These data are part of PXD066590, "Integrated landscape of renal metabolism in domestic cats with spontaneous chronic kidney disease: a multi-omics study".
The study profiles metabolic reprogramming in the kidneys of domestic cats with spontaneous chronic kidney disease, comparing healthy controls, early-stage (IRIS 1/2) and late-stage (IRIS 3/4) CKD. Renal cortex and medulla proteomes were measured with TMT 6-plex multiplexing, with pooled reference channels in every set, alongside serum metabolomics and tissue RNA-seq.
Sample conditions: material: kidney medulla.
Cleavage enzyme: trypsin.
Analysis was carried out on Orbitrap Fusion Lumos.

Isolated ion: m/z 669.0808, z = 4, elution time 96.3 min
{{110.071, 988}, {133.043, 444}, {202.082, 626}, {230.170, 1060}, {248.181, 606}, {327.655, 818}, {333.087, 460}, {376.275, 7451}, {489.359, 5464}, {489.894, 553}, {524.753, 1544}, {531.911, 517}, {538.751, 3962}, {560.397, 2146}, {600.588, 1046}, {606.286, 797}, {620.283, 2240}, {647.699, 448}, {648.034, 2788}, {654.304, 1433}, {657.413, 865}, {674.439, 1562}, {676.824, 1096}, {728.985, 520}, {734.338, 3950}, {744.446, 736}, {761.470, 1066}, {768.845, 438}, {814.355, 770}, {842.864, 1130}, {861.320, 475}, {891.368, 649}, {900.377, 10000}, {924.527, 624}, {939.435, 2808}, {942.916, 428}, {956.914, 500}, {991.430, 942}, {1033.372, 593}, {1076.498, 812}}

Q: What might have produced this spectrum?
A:
  (tmt)-GHDDLGDHYLDC(cam)GDLSNALK(tmt) | 99%

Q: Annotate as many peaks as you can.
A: immonium H at 110.071, immonium C(cam) at 133.043, internal-SN at 202.082, tag ion at 230.170, b4^2+ at 327.655, internal-DC(cam)G at 333.087, y1 at 376.275, y2 at 489.359, b11^3+ at 489.894, b8^2+ at 538.751, y3 at 560.397, b14^3+ at 600.588, b9^2+ at 620.283, b4 at 654.304, y4-17 at 657.413, y4 at 674.439, b10^2+ at 676.824, b18^3+ at 728.985, b11^2+ at 734.338, y5-17 at 744.446, y5 at 761.470, b12^2+ at 814.355, b13^2+ at 842.864, b14-18^2+ at 891.368, b14^2+ at 900.377, b7 at 939.435, b15^2+ at 956.914, b16-18^2+ at 991.430, b8 at 1076.498

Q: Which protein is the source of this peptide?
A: PCI domain-containing protein (GPS1, A0ABI7XVV1), residues 351 to 370.

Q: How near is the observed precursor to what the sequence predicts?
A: +1.3 ppm, based on a calculated m/z of 669.0799.

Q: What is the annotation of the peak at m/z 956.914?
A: That's b15^2+ at m/z 956.914, in other words the first 15 residues (GHDDLGDHYLDCGDL), charge 2+.

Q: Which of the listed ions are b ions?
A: b4, b7, b8, b9, b10, b11, b12, b13, b14, b15 and b18.